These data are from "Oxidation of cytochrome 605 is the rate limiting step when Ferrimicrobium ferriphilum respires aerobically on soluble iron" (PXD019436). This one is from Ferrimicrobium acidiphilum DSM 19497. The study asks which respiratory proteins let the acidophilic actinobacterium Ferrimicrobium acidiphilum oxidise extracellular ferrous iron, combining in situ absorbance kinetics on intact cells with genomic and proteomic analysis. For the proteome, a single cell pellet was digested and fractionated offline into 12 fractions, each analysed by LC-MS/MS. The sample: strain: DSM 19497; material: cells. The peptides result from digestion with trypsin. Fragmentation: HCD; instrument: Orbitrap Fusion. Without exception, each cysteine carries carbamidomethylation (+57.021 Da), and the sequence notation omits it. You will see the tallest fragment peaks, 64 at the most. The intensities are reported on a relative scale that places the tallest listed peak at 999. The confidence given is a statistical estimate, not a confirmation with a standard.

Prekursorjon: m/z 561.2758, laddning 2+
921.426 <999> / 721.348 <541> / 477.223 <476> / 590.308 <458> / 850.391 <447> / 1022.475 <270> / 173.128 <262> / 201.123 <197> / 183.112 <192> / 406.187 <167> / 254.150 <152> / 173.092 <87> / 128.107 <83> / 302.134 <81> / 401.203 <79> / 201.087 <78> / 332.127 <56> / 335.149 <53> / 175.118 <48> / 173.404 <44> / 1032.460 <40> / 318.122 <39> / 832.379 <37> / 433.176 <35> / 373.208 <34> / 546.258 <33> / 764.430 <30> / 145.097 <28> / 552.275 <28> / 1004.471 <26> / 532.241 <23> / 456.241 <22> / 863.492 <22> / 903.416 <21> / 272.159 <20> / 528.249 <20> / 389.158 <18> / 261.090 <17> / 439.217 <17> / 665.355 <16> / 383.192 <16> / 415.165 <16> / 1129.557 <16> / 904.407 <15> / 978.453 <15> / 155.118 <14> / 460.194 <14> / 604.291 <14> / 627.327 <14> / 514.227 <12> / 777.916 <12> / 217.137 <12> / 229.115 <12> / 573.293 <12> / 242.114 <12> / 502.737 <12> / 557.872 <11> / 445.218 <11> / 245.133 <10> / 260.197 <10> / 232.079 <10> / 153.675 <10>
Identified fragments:
- y1, 175.118
- y2, 335.149
- y3, 406.187
- y4, 477.223
- y5, 590.308
- y6, 721.348
- y7, 850.391
- y8, 921.426
- y9, 1022.475
- b2, 201.123
- b3, 272.159
- b4, 401.203
- b5, 532.241
- y2-NH3, 318.122
- y3-NH3, 389.158
- y4-NH3, 460.194
- y7-H2O, 832.379
- y8-H2O, 903.416
- y8-NH3, 904.407
- y9-H2O, 1004.471
- y9-H2O++, 502.737
- b2-H2O, 183.112
- b3-H2O, 254.150
- b4-H2O, 383.192
- a2, 173.128
- a4, 373.208
- precursor-H2O++, 552.275
- TA-CO internal, 145.097
- TA internal, 173.092
- AE internal, 201.087
- ML-CO internal, 217.137
- ML internal, 245.133
- EM internal, 261.090
- TAE internal, 302.134
- AEM internal, 332.127
- TAEM internal, 433.176
Peptide: VTAEMLAACR, 99%
PTMs: only the fixed ones | Calculated monoisotopic mass: 1120.5369 Da | Intensity explained: 91% | Backbone bonds with an ion: 9 of 9 | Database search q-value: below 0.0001 | Species: Ferrimicrobium acidiphilum | Observed mass: 1120.537 Da